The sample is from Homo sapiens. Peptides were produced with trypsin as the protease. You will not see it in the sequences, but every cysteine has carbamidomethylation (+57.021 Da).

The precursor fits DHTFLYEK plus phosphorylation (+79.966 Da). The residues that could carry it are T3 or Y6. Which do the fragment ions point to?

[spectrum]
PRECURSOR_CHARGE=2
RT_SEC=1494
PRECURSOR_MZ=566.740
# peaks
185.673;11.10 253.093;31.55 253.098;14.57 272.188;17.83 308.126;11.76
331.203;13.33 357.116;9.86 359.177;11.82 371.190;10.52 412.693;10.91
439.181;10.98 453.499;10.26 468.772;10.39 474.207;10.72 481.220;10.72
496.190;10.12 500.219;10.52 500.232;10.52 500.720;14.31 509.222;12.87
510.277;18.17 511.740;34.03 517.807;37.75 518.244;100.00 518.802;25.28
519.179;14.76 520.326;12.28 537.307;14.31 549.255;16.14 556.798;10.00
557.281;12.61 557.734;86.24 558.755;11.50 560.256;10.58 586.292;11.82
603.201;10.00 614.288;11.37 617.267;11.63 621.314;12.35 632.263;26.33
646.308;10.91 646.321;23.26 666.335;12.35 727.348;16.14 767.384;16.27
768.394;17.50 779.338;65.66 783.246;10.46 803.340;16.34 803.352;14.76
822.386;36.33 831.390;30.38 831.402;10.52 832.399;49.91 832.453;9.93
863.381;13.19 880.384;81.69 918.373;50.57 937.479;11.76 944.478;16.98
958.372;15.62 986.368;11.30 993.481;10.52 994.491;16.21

Judged by y3 at 519.179, y4 at 632.263 and y5 at 779.338, the fit is to Y6 and not to T3. Localized to Y6: DHTFLY(ph)EK.

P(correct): 0.99
Matched peaks: 253.09 is b2; 308.13 is y4-NH3++; 500.22 is y7-H2O++; 500.72 is y7-NH3++; 509.22 is y7++; 519.18 is y3; 557.73 is precursor-H2O++; 586.29 is a5; 614.29 is b5; 632.26 is y4; 779.34 is y5; 880.38 is y6; 958.37 is a7; 986.37 is b7